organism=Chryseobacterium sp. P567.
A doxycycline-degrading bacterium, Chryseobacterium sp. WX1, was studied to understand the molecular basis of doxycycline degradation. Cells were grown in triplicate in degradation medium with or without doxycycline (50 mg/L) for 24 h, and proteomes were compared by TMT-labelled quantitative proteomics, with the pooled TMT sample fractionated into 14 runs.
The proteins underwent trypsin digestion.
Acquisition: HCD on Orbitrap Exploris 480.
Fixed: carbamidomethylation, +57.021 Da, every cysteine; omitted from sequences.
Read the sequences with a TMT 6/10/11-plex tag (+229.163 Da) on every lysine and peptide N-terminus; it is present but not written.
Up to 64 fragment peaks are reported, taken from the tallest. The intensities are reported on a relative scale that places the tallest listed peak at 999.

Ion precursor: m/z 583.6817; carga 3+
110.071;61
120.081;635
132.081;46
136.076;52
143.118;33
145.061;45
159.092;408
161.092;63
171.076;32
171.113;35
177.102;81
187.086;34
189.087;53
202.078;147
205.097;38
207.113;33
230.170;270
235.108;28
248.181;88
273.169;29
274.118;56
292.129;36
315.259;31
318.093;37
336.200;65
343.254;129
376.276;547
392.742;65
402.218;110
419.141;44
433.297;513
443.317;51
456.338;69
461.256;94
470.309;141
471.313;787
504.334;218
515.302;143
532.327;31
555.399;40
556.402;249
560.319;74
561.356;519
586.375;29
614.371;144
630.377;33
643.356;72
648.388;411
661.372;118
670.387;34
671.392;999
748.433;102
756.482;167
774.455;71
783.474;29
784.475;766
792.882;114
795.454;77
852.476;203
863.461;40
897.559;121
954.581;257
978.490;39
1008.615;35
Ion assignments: 376.276 (y1), 433.297 (y2), 504.334 (y3), 561.356 (y4), 648.388 (y5), 795.454 (y6), 852.476 (y7), 402.218 (b2), 515.302 (b3), 614.371 (b4), 671.392 (b5), 784.475 (b6), 897.559 (b7), 954.581 (b8), 630.377 (y5-H2O), 586.375 (a4), 756.482 (a6), 143.118 (GI-CO internal), 145.061 (SG internal), 171.113 (GI internal), 177.102 (GF-CO internal), 205.097 (GF internal), 207.113 (FS-CO internal), 235.108 (FS internal), 274.118 (GFS-H2O internal), 292.129 (GFS internal), 120.081 (F immonium), 230.170 (whole tag)
Leading candidate: GDIVGIIGFSGAGK
Est. probability: 99%
Modified residues: only the fixed ones; Monoisotopic mass: 1748.0238 Da; Precursor mass error: -0.3 ppm; Bonds covered: 12 of 13; Observed mass: 1748.023 Da; Order not shown by the fragments: G1-D2